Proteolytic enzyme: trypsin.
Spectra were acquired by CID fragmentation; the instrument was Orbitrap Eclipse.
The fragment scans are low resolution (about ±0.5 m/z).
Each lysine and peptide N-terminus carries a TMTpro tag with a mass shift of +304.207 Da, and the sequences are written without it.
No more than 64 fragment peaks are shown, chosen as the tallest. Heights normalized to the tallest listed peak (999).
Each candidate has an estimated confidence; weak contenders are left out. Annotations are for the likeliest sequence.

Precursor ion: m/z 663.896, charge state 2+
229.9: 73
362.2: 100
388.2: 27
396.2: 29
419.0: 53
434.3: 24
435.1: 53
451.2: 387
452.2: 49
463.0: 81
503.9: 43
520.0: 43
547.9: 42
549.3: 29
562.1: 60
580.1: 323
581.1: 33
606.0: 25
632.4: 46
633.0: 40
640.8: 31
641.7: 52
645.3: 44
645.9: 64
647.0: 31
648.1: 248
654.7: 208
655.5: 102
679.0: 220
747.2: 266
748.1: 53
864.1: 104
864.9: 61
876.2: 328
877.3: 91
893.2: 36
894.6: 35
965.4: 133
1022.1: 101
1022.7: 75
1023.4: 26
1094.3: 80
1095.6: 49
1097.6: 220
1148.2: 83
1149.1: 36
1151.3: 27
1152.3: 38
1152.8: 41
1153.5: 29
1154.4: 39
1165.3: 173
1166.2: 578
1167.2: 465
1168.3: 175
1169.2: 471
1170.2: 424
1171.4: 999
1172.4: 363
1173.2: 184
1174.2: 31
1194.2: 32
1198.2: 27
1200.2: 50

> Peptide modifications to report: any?
No, none.

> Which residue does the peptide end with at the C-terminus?
Lysine, K.

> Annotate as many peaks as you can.
451.2 (y1) | 580.1 (y2) | 679.0 (y3) | 864.1 (y5) | 965.4 (y6) | 362.2 (b1) | 463.0 (b2) | 520.0 (b3) | 648.1 (b4) | 747.2 (b5) | 876.2 (b6) | 562.1 (y2-H2O) | 435.1 (a2) | 654.7 (precursor-H2O^2) | 452.2 (y1 isotope) | 581.1 (y2 isotope) | 748.1 (b5 isotope) | 877.3 (b6 isotope)

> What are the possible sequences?
GTGQVEK
Match probability: 98%
Also possible: none

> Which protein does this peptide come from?
Gp24.1 (24.1, B6V2L1), residues 81 to 87.

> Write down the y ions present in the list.
y1, y2, y3, y5 and y6.